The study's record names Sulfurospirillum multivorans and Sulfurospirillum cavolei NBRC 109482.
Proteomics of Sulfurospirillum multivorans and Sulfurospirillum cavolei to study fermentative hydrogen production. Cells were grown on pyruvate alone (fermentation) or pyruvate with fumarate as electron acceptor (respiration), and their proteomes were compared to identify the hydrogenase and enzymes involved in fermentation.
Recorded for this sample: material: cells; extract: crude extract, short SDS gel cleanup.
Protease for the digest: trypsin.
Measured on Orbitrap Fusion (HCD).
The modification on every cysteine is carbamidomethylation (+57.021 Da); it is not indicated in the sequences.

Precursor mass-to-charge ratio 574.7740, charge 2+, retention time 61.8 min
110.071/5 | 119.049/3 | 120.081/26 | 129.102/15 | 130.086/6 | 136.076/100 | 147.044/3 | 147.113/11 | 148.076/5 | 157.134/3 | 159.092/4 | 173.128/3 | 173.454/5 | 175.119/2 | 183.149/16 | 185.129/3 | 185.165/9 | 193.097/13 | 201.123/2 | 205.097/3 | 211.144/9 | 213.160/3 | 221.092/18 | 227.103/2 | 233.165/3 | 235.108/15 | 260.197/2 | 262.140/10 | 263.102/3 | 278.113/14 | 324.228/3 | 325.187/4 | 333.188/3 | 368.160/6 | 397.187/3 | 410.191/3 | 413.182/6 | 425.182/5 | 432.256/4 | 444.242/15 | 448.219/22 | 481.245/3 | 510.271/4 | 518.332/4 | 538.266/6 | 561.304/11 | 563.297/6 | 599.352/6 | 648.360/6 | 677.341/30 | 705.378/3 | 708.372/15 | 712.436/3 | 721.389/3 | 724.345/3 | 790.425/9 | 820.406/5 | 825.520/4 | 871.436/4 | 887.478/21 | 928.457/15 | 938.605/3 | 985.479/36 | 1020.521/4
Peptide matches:
1) YGGYFLWDK (prob. 99%)
Modified residues: none; Formula: C58H73N11O14; Calculated mass: 1147.5338 Da; Error: -0.3 ppm; Bonds covered: 8 of 8; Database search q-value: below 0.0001; From protein: Phospholipase D-like domain-containing protein (SMUL_1163, A0AA86DXT3); Location: 215-223; Taxon: Sulfurospirillum multivorans; Order not shown by the fragments: none
Annotated peaks: 147.113 = y1 | 262.140 = y2 | 448.219 = y3 | 561.304 = y4 | 708.372 = y5 | 871.436 = y6 | 928.457 = y7 | 985.479 = y8 | 221.092 = b2 | 278.113 = b3 | 129.102 = y1-H2O | 130.086 = y1-NH3 | 193.097 = a2 | 368.160 = int(GYF) | 425.182 = int(GGYF) | 481.245 = int(GYFL) | 120.081 = imm. F | 136.076 = imm. Y | 159.092 = imm. W
Likely also present: DFPINMVTGR, charge 2, m/z 575.29; its peaks: 175.119 = y1 | 263.102 = b2 | 333.188 = y3 | 432.256 = y4 | 563.297 = y5 | 677.341 = y6 | 790.425 = y7 | 887.478 = y8